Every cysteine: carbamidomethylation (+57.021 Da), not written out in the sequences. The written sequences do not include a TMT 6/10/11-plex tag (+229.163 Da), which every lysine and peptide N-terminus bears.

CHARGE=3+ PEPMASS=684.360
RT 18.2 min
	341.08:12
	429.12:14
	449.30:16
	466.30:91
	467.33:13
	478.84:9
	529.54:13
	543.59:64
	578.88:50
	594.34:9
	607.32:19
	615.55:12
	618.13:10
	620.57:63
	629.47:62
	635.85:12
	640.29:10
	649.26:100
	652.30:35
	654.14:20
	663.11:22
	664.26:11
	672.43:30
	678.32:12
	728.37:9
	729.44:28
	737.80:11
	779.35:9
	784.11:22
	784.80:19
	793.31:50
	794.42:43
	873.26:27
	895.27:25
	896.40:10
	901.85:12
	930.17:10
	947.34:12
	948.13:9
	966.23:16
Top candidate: AR[+14.0157]GGCPGGEATLSQPPPR (prob. 35%)
Neutral mass: 2050.058 Da
Fragment matches:
| m/z | ion |
|---|---|
| 341.08 | y6^2 |
| 466.30 | y4 |
| 467.33 | y4 13C |
| 478.84 | b8^2 |
| 543.59 | b9^2 |
| 578.88 | b10^2 |
| 594.34 | y5 |
| 629.47 | b11^2 |
| 654.14 | y13^2 |
| 678.32 | precursor-H2O^3 |
| 729.44 | b13^2 |
| 793.31 | b14^2 |
| 895.27 | y8 |
| 896.40 | y8 13C |

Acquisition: The sample comes from Homo sapiens. Experimental condition: run type: fraction series; material: hiPSC-derived pancreatic endocrine cells and adult pancreatic islets (mixed in TMT pool); extract: basic pH reversed-phase peptide fraction. Enzyme: trypsin. Spectra from Orbitrap Fusion, fragmentation method CID. MS2 resolution: low (0.5 m/z tolerance).